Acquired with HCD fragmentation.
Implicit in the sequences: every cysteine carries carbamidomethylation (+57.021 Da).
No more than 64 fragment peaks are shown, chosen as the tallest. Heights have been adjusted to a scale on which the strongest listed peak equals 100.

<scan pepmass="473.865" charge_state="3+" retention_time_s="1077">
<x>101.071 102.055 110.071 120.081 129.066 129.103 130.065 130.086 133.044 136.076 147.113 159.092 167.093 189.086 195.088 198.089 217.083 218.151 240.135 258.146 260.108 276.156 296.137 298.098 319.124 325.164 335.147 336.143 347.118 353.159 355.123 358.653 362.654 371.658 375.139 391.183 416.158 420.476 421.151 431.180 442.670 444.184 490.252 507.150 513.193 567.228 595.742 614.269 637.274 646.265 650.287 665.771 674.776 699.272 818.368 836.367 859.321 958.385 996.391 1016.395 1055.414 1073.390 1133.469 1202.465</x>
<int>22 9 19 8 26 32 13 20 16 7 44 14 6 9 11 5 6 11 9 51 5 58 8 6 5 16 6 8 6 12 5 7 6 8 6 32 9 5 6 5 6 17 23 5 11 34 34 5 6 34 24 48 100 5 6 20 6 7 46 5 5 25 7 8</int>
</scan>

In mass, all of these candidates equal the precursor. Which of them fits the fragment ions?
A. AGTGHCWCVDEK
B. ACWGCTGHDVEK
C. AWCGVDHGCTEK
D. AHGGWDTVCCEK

Choose A, AGTGHCWCVDEK. The counts of b and y ions that match are 12 for A, 4 for B, 3 for C and 3 for D.

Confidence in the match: 99%
Matched peaks:
m/z 147.113: y_1 +K
m/z 276.156: y_2 +E
m/z 391.183: y_3 +D
m/z 490.252: y_4 +V
m/z 650.287: y_5 +C
m/z 836.367: y_6 +W
m/z 996.391: y_7 +C
m/z 567.228: y_8++ +H
m/z 595.742: y_9++ +G
m/z 646.265: y_10++ +T
m/z 431.180: y_10+++
m/z 674.776: y_11++ +G
m/z 129.066: b_2 +AG
m/z 129.103: y_1-H2O
m/z 130.086: y_1-NH3
m/z 258.146: y_2-H2O
m/z 665.771: y_11-H2O++
m/z 101.071: a_2
m/z 167.093: int GH-CO
m/z 195.088: int GH
m/z 260.108: int CV
m/z 296.137: int TGH
m/z 298.098: int HC
m/z 319.124: int CW-CO
m/z 347.118: int CW
m/z 353.159: int GTGH
m/z 507.150: int CWC
m/z 102.055: imm(E)
m/z 110.071: imm(H)
m/z 133.044: imm(C(cam))
m/z 159.092: imm(W)